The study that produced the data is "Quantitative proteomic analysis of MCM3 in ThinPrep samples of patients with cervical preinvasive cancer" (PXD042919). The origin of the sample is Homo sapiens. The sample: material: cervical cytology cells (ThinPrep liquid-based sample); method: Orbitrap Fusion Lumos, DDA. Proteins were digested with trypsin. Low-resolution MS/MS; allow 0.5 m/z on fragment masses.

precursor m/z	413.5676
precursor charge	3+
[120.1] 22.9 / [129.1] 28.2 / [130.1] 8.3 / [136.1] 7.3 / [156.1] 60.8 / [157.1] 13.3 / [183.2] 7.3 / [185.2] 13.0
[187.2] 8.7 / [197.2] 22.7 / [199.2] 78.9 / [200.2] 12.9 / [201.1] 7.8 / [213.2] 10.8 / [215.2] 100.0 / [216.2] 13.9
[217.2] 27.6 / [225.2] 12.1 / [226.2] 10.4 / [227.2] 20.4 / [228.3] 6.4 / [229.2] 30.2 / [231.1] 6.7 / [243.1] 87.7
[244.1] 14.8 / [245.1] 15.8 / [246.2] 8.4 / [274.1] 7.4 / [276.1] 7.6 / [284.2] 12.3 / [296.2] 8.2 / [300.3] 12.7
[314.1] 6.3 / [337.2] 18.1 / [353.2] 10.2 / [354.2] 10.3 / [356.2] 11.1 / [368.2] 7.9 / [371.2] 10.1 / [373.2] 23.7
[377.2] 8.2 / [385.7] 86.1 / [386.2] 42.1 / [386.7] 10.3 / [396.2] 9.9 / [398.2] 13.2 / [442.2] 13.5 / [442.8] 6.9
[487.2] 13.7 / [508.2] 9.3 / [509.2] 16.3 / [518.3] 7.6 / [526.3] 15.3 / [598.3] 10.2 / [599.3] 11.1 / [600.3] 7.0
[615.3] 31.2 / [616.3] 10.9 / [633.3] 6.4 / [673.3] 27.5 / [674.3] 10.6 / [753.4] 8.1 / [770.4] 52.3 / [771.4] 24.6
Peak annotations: 156.1: y1, 284.2: y2, 398.2: y3, 526.3: y4, 673.3: y5, 337.2: y5 2+, 770.4: y6, 385.7: y6 2+, 442.2: y7 2+, 227.2: b2, 356.2: b3, 508.2: y4-H2O, 509.2: y4-NH3, 753.4: y6-NH3, 199.2: a2, 120.1: F immonium, 674.3: y5 isotope, 771.4: y6 isotope
ID: IIELPFQNKH
ID confidence: 0.99
Mass error: -0.8 ppm | Bonds covered: 8 of 9 | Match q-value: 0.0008 | Protein: Serpin B5 (SERPINB5, P36952) | Protein's organism: Homo sapiens